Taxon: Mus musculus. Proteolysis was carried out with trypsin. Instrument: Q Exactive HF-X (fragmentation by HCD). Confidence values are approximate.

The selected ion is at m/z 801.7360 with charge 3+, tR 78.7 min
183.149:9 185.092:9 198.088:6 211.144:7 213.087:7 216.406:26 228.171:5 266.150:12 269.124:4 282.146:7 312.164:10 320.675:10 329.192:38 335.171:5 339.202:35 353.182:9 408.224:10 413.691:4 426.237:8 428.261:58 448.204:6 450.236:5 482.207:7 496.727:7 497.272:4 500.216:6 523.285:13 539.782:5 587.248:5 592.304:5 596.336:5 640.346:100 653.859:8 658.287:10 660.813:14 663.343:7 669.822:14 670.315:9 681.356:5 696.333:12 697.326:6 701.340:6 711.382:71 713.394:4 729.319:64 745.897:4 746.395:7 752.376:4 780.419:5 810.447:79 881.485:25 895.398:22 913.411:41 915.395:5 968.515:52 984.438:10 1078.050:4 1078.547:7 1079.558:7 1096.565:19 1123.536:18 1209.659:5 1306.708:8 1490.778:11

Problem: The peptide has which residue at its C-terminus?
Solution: Arginine [R].

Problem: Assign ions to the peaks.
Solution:
y6 640.346
y8 810.447
y7 711.382
y4 428.261
y10 968.515
b10 913.411
y3 329.192
int PLQ 339.202
y9 881.485
b10-H2O 895.398
y11 1096.565
int PSPLQ 523.285
int APP 266.150
y15 1490.778
y3-NH3 312.164
y6^2 320.675
int PL-CO 183.149
int PPAS 353.182
b2 185.092
y13^2 653.859
y13 1306.708
int SPLQ 426.237
y15^2+i 746.395
y11-NH3 1079.558
int PL 211.144
b3 282.146
int PD 213.087
y11-H2O 1078.547
int PPASM[+15.9949] 500.216
y12-H2O^2 596.336
b5 450.236
y12 1209.659
y11-H2O^2 539.782
int PPASM[+15.9949]S 587.248
y15^2 745.897
int PLQSA 497.272

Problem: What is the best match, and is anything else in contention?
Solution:
* [+42.0106]-AAPPASM[+15.9949]SAAPSPLQSAVAPDVPGR (0.99)